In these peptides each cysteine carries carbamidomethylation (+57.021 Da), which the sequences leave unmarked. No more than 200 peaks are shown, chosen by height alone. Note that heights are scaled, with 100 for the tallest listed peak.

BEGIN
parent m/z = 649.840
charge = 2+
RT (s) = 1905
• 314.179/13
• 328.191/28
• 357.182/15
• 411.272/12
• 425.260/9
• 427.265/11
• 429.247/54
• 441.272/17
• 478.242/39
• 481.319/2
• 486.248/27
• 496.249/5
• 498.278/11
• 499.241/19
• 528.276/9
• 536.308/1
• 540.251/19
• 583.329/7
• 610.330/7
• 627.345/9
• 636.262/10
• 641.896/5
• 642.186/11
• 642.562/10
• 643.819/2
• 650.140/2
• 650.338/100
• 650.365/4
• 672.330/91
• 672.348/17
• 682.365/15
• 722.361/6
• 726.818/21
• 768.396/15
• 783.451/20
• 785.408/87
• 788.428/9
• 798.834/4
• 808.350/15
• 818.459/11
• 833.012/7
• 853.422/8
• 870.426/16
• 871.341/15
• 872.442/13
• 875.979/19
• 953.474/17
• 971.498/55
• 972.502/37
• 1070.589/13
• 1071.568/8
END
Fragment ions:
- y5+, 429.247
- y8+ +N[+0.9840]GA, 672.330
- y9+ +L, 785.408
- y10+ +W, 971.498
- y10++, 486.248
- b3+ +EVV, 328.191
- b5+ +WL, 627.345
- b8+ +N[+0.9840]GA, 870.426
- y4-H2O+, 314.179
- y9-NH3+, 768.396
- b4-H2O+, 496.249
- b8-NH3+, 853.422
- y10+ isotope, 972.502
Best candidate: EVVWLN[+0.9840]GAPGAGK
Match confidence: 0.65
Observed mass: 1297.665 Da

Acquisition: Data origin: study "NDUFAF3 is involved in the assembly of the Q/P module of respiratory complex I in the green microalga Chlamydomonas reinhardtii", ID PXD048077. Sample source (organism): Chlamydomonas reinhardtii. The study asks how mitochondrial complex I, including the ferredoxin bridge and carbonic anhydrase domain, is assembled in Chlamydomonas reinhardtii, focusing on the assembly factor NDUFAF3. Mitochondria from a strain with C-terminally 3xFLAG-tagged NDUFAF3 were used for anti-FLAG immunoprecipitations, compared with wild-type mitochondria. Protein G immunoprecipitations with or without TYKY antibodies were also run, and interacting proteins were identified by mass spectrometry. Sample details: material: purified mitochondria; extract: immunoprecipitation eluate. The peptides come from proteins digested with trypsin. MS used: Q Exactive.